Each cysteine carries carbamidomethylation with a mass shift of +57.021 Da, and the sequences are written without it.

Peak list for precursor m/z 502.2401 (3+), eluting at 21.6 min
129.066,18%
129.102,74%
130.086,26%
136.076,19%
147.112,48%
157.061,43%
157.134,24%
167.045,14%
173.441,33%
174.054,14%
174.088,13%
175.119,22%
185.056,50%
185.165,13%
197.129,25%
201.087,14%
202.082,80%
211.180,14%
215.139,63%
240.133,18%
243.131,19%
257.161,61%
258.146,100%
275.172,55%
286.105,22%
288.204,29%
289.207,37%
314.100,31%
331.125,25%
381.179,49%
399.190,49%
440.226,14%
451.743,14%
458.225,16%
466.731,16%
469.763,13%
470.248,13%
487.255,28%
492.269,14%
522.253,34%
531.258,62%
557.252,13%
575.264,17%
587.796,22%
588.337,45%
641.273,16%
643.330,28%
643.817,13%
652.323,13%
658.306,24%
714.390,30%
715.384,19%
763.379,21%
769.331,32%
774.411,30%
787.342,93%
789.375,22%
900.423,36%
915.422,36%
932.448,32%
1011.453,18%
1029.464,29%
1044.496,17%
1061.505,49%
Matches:
  SNEIEW(diox)ARPDQK [90%]
Mods: dioxidation on W6
Chemical formula: C63H97N19O24
Calculated monoisotopic mass: 1503.6954 Da
Precursor error: +2.0 ppm
Matched intensity: 47%
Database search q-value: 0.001
From protein: S-adenosylmethionine synthase (metK, Q8RGE5)
Location: 149-160
Taxon: Fusobacterium nucleatum
Measured neutral mass: 1503.698 Da
Residues whose order the peaks leave open: S1-N2, A7-R8, P9-D10
Ion assignments: 258.146 y2-17, 202.082 b2, 129.102 y1-18, 531.258 y8^2, 257.161 y2-18, 275.172 y2, 185.056 b2-17, 1061.505 y8, 147.112 y1, 915.422 y7-17, 522.253 y8-18^2, 932.448 y7, 314.100 b3-17, 714.390 y6, 487.255 y4, 130.086 y1-17, 331.125 b3, 587.796 y9^2, 458.225 y7-17^2, 466.731 y7^2, 440.226 int. ARPD, 643.817 y10-17^2, 174.088 a2, 652.323 y10^2

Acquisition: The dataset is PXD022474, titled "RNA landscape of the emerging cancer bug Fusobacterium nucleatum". This one is from Fusobacterium nucleatum subsp. nucleatum ATCC 23726. The sample: strain: ATCC 23726. Cleaved with trypsin. Which instrument and fragmentation? Orbitrap Fusion and HCD.